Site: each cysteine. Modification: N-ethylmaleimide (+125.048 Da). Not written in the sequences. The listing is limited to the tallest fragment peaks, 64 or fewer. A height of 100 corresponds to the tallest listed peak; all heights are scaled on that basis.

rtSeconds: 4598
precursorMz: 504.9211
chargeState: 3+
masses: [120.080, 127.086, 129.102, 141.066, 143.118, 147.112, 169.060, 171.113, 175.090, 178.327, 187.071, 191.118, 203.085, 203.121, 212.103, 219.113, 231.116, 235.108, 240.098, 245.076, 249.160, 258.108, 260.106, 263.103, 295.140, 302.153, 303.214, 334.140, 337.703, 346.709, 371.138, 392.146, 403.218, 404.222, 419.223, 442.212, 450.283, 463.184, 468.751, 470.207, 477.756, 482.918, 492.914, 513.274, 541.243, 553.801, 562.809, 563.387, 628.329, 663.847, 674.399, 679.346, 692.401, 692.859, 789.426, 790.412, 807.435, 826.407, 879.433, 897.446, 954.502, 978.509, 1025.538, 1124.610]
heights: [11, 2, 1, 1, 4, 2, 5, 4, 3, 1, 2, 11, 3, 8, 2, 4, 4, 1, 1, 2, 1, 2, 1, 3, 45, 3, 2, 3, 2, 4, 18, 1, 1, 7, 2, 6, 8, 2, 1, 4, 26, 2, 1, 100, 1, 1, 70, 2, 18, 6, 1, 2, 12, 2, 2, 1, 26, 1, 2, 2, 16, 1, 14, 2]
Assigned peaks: y8²⁺ 513.274, y9²⁺ 562.809, y6 807.435, y7²⁺ 477.756, y10²⁺ 628.329, b4-H2O 371.138, y7 954.502, y8 1025.538, int AF-CO 191.118, immonium F 120.080, int MV-CO 203.121, y3 450.283, y6²⁺ 404.222, y11²⁺ 663.847, b2-H2O 169.060, int VA 171.113, b5-H2O 470.207, int VA-CO 143.118, int AF 219.113, int MV 231.116, y5²⁺ 346.709, int AFD 334.140, int AM-CO 175.090, int FD 263.103, int AM 203.085, int AMV 302.153, y5-H2O²⁺ 337.703, b3 258.108, b2 187.071, y2 303.214, y1 147.112, y10³⁺ 419.223, y6-H2O 789.426, y9 1124.610, int DE 245.076, int AFDE 463.184, b3-H2O 240.098, y6-NH3 790.412, int FDE 392.146, int FD-CO 235.108, y1-H2O 129.102, y5-H2O 674.399, y7-H2O²⁺ 468.751, b6-H2O 541.243, int GAM 260.106, y9-H2O²⁺ 553.801
Suggested sequence: EGAMVAFDELFRK (prob. 99%)
Formula: C68H105N17O20S; Intensity explained: 82%; Precursor neutral mass: 1511.741 Da

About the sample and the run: The study covers Yarrowia lipolytica and Rhodotorula toruloides. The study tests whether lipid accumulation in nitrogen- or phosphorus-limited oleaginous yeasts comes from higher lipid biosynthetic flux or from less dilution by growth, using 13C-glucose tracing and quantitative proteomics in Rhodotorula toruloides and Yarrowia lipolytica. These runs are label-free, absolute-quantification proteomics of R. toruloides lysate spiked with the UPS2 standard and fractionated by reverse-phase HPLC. Recorded for this sample: strain: IFO0880; material: cells; method: label-free data-dependent acquisition, Orbitrap Fusion Lumos. The proteins had been digested by trypsin. Fragmentation | HCD.